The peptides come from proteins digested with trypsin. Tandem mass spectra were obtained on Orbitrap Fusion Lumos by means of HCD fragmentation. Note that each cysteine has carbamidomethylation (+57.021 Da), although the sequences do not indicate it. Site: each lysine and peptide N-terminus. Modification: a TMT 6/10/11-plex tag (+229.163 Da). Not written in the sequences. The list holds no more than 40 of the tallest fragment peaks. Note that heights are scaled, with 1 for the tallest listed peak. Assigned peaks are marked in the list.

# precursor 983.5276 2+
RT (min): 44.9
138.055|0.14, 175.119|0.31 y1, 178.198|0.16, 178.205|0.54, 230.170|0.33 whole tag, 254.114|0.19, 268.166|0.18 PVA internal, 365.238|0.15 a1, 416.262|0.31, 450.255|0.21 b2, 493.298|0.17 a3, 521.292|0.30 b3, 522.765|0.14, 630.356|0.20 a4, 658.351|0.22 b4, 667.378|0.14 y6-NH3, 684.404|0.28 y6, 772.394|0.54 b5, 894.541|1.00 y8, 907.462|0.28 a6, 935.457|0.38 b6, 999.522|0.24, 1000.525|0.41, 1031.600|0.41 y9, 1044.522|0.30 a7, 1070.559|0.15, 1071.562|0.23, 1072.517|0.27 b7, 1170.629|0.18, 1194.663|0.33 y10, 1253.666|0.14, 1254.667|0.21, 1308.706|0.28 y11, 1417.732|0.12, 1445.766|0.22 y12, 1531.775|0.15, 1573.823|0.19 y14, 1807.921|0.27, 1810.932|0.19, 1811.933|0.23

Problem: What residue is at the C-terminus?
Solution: Arginine, i.e. R.

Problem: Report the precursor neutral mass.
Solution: Take the m/z, subtract 1.00728, multiply what remains by 2, and you get 1965.041 Da.

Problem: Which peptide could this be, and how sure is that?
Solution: YGAHNYHPLPVALER
Posterior probability: 0.99

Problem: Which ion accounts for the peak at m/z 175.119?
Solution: The peak at m/z 175.119 is assigned to y1, which represents the last residue (R), charge 1+.

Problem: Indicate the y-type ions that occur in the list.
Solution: y1, y6, y8, y9, y10, y11, y12 and y14.

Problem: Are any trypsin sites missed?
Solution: The peptide contains none.

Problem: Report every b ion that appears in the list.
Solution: b2, b3, b4, b5, b6 and b7.